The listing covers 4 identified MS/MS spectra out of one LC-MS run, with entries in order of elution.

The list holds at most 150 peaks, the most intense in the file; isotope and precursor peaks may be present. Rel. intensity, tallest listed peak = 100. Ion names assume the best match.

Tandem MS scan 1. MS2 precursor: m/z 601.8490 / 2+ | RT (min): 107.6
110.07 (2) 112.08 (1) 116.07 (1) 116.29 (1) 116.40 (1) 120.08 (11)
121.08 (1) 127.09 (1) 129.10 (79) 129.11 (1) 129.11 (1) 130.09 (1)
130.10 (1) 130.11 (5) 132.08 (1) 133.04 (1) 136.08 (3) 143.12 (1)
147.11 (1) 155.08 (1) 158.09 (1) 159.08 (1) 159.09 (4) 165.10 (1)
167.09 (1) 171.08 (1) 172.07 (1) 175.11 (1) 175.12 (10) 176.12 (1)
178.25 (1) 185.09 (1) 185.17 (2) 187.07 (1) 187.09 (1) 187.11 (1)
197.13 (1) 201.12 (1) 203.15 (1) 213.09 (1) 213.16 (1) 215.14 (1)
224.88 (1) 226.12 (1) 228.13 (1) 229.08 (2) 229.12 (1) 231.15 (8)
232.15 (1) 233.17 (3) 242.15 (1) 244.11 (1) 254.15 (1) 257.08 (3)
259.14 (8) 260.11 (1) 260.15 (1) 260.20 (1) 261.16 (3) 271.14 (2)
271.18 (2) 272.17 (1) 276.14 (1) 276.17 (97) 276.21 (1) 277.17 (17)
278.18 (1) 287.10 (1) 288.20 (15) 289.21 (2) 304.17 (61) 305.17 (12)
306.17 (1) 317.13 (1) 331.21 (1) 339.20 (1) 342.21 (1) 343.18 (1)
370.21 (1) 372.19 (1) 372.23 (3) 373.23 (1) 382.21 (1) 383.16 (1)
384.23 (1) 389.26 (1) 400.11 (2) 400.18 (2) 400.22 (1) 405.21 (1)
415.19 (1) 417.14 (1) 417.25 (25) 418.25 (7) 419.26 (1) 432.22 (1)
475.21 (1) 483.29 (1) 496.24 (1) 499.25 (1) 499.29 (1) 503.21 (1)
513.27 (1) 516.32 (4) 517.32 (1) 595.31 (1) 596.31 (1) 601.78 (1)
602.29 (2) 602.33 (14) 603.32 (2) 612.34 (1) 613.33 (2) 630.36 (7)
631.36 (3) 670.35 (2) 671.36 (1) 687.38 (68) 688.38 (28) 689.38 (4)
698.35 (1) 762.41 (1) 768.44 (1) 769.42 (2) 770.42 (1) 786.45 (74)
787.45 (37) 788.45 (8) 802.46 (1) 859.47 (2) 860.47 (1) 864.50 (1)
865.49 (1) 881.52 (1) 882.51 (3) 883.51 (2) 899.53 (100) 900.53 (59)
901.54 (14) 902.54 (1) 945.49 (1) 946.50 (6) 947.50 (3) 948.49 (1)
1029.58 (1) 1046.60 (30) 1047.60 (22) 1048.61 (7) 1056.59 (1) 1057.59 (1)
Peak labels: y1 175.12, y2 288.20, y5 630.36, y8 899.53, y9 1046.60, b2 304.17, b3 417.25, b4 516.32, b6 687.38, b7 786.45, y1-NH3 158.09, y2-NH3 271.18, y3-NH3 400.22, y4-NH3 499.29, y5-NH3 613.33, y8-H2O 881.52, y8-NH3 882.51, y9-NH3 1029.58, b6-NH3 670.35, b7-H2O 768.44, b7-NH3 769.42, a1 129.10, a2 276.17, a3 389.26, internal-GN 172.07, internal-LV-CO 185.17, internal-VE-CO 201.12, internal-LV 213.16, internal-VE 229.12, internal-FL-CO 233.17, internal-FL 261.16, internal-VGN 271.14, internal-VGNV 370.21, internal-LVGN 384.23, internal-GNVE 400.18, imm F 120.08, imm F isotope 121.08, y1 isotope 176.12, a2 isotope 277.17, a2 2nd isotope 278.18, y2 isotope 289.21, b2 isotope 305.17, b2 2nd isotope 306.17, b3 isotope 418.25, b3 2nd isotope 419.26, b4 isotope 517.32, y5 isotope 631.36, b6-NH3 isotope 671.36, b6 isotope 688.38, b6 2nd isotope 689.38, b7-NH3 isotope 770.42, b7 isotope 787.45, b7 2nd isotope 788.45, y8-NH3 isotope 883.51, y8 isotope 900.53, y8 2nd isotope 901.54, y8 3rd isotope 902.54, y9 isotope 1047.60, y9 2nd isotope 1048.61
Shortlist:
#1 [+57.0215]-VFLVGNVEIR | 0.85
#2 anything else | 0.15
Order taken from the database: none

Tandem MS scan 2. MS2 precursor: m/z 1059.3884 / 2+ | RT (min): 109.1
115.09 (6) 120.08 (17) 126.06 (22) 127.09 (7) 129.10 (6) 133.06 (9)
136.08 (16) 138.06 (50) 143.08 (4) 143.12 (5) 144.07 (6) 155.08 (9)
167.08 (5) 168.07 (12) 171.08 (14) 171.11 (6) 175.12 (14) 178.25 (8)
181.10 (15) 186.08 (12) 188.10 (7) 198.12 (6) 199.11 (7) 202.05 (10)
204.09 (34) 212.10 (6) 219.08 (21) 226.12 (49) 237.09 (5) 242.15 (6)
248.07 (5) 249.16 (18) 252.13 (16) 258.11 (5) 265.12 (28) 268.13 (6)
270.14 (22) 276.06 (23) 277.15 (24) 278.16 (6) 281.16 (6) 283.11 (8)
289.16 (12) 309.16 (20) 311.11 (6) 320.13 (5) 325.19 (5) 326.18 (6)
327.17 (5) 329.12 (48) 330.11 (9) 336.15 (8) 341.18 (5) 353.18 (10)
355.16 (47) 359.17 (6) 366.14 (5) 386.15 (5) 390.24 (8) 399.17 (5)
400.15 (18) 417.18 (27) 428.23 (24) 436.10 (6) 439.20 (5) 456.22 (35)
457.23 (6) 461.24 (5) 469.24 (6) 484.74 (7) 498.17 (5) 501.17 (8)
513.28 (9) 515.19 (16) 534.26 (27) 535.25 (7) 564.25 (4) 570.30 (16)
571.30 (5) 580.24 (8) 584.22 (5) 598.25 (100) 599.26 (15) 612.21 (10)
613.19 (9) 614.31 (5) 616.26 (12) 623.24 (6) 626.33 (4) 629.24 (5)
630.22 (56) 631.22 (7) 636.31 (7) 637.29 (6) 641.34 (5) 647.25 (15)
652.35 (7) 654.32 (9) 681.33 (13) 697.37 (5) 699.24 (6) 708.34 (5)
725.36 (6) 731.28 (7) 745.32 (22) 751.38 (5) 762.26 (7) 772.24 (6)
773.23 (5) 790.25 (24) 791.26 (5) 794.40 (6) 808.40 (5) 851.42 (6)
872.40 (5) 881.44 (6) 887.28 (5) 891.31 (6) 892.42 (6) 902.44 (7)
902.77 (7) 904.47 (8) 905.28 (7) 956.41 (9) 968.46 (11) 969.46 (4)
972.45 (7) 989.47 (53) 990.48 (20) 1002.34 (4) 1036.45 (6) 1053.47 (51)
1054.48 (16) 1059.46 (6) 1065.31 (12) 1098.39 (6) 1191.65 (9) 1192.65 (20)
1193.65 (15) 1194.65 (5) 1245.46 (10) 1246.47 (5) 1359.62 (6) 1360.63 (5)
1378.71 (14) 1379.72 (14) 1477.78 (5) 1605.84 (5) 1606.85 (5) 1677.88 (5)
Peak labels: y2 329.12, y3 400.15, y5 598.25, y6 745.32, y8 956.41, y9 1053.47, b2 276.06, b4 501.17, b5 630.22, b6 790.25, b7 905.28, b8 1065.31, y2-CH4SO 265.12, y2-H2O 311.11, y3-CH4SO 336.15, y5-CH4SO 534.26, y5-H2O 580.24, y6-CH4SO 681.33, y8-CH4SO 892.42, y9-CH4SO 989.47, y9-NH3 1036.45, b5-H2O 612.21, b5-NH3 613.19, b6-H2O 772.24, b6-NH3 773.23, a2 248.07, a6 762.26, internal-PTA-H2O 252.13, internal-PTA 270.14, internal-PPN 309.16, internal-TAM[+15.9949] 320.13, internal-PQE 355.16, internal-PNF 359.17, internal-C[+57.0215]PQ 386.15, internal-PTAM[+15.9949] 417.18, internal-C[+57.0215]DC[+57.0215] 436.10, internal-PPNF 456.22, internal-C[+57.0215]PQE 515.19, internal-PPNFPT 654.32, imm F 120.08, imm Y 136.08, internal-PPNF isotope 457.23, y5 isotope 599.26, b5 isotope 631.22, b6 isotope 791.26, y9-CH4SO isotope 990.48, y9 isotope 1054.48
Shortlist:
#1 DC[+57.0215]PQEC[+57.0215]DC[+57.0215]PPNFPTAM[+15.9949]Y | 0.99
Specificity: one end was not made by the enzyme
Order taken from the database: D1-C2, P3-Q4, P10-N11, P13-T14, M16-Y17

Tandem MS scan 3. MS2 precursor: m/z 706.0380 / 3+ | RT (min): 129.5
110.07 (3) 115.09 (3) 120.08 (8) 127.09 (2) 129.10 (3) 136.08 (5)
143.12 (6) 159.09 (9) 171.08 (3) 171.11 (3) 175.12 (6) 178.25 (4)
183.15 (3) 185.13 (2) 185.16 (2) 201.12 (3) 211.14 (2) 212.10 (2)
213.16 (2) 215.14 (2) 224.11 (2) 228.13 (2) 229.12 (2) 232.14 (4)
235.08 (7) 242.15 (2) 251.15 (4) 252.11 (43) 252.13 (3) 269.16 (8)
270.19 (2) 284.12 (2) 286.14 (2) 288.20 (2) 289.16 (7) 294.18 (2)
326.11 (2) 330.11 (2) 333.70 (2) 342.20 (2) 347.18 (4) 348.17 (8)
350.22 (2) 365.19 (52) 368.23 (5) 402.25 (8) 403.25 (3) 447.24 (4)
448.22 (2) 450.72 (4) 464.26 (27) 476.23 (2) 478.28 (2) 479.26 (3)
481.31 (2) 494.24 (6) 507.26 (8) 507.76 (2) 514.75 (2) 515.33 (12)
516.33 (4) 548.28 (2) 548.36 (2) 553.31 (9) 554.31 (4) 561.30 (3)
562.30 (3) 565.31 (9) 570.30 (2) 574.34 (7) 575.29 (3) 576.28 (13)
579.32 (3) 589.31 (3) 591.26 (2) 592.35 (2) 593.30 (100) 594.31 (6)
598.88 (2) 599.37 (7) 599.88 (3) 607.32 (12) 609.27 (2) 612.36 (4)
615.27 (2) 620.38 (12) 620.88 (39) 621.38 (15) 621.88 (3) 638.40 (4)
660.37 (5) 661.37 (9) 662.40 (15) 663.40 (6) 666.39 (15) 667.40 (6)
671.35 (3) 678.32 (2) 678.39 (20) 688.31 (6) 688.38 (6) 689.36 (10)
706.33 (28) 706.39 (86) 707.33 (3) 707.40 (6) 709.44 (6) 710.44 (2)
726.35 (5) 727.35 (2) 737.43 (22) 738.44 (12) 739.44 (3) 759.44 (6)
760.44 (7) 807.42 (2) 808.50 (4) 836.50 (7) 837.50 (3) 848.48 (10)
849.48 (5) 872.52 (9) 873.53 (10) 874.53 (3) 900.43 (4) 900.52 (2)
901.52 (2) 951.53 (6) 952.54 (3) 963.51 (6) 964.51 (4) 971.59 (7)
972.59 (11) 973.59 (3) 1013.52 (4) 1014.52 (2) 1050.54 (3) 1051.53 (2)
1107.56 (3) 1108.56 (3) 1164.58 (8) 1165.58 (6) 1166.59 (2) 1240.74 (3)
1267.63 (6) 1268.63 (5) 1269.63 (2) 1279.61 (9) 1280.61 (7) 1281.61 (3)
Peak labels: y1 175.12, y2 289.16, y3 402.25, y4 515.33, y5 662.40, y6 848.48, y7 963.51, y8 1050.54, y9 1107.56, y10 1164.58, y11 1279.61, b2 270.19, b5 553.31, b6 666.39, b6^2 333.70, b7 737.43, b8 836.50, b9 951.53, b13 1267.63, b2-NH3^2 127.09, b3-NH3 350.22, b4-H2O 478.28, b4-NH3 479.26, a6 638.40, a7 709.44, a8 808.50, internal-GIA 242.15, internal-PEG 284.12, internal-AVD 286.14, imm F 120.08, imm W 159.09, y3 isotope 403.25, y4 isotope 516.33, b5 isotope 554.31, y5 isotope 663.40, b6 isotope 667.40, a7 isotope 710.44, b7 isotope 738.44, b7 2nd isotope 739.44, b8 isotope 837.50, y6 isotope 849.48, y7 isotope 964.51, y9 isotope 1108.56, y10 isotope 1165.58, y10 2nd isotope 1166.59, b13 isotope 1268.63, b13 2nd isotope 1269.63, y11 isotope 1280.61, y11 2nd isotope 1281.61
Shortlist:
#1 RIPEGIAVDGGSDWFLLNR at M+1 | 0.99
Order taken from the database: R1-I2, P3-G5

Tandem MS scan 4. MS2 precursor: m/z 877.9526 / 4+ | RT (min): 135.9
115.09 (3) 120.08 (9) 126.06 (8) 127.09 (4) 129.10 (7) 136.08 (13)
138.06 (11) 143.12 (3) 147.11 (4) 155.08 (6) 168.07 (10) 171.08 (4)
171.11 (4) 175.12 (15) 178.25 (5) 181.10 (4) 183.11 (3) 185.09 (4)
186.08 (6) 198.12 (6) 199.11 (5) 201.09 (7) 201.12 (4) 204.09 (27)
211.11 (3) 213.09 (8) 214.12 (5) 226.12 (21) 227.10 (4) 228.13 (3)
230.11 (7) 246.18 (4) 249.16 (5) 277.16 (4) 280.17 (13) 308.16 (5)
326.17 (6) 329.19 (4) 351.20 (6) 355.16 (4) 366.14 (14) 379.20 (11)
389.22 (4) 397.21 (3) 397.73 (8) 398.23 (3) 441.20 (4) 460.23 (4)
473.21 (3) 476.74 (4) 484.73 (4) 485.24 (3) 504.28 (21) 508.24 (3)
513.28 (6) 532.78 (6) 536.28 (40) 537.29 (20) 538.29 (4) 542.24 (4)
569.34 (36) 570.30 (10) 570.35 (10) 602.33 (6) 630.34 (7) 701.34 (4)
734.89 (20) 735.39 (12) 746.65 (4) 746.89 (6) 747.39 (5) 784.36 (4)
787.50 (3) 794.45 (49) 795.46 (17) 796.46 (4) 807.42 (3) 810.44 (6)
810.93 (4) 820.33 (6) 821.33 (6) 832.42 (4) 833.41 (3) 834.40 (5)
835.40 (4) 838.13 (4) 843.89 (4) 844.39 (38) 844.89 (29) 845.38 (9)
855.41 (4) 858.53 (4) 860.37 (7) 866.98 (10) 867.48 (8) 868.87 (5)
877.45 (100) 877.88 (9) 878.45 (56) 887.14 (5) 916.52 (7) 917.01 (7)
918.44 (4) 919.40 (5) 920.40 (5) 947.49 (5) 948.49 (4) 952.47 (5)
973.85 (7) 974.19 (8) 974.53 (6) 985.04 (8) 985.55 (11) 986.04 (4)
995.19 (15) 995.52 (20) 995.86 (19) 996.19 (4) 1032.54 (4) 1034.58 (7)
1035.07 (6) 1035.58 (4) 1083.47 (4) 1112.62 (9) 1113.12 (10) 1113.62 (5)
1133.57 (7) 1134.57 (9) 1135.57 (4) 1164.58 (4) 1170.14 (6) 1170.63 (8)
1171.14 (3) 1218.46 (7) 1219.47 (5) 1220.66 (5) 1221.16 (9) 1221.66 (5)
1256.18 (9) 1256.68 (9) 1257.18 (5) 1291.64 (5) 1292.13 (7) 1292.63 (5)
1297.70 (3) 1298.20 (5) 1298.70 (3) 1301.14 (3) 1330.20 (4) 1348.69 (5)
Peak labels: y1 175.12, y9^2 532.78, y14^2 810.44, y15^2 866.98, y16^2 916.52, y17^2 985.04, y18^2 1034.58, y20^2 1112.62, y21^2 1170.14, y22^2 1220.66, y23^2 1256.18, y27^3 995.19, b2 227.10, b3 326.17, b4 397.21, b3-H2O 308.16, b4-H2O 379.20, b5-H2O 508.24, b8-H2O 833.41, a2 199.11, y14^2 isotope 810.93, y15^2 isotope 867.48, y16^2 isotope 917.01, y17^2 isotope 985.55, y17^2 2nd isotope 986.04, y27^3 isotope 995.52, y27^3 2nd isotope 995.86, y27^3 3rd isotope 996.19, y18^2 isotope 1035.07, y18^2 2nd isotope 1035.58, y20^2 isotope 1113.12, y20^2 2nd isotope 1113.62, y21^2 isotope 1170.63, y21^2 2nd isotope 1171.14, y22^2 isotope 1221.16, y22^2 2nd isotope 1221.66, y23^2 isotope 1256.68, y23^2 2nd isotope 1257.18
Shortlist:
#1 EPVAEPDIM[+15.9949]ATN[+0.9840]GVVHVITNVLQPPANRPQER | 0.85
#2 anything else | 0.15
Order taken from the database: E1-P2, P6-M9, G13-V14, T19-Q23, P24-E31

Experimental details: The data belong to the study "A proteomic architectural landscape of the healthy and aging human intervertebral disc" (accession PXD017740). Organism of origin: Homo sapiens. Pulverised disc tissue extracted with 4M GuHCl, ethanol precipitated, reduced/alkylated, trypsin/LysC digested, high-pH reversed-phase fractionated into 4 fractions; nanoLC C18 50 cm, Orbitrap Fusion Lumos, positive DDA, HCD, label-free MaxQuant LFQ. The sample: material: intervertebral disc; extract: 4M guanidine hydrochloride extract, tryptic peptides; fraction: high pH reversed-phase fraction 2. The proteins were cleaved with trypsin. Fragmentation by HCD; spectra measured on Orbitrap Fusion Lumos.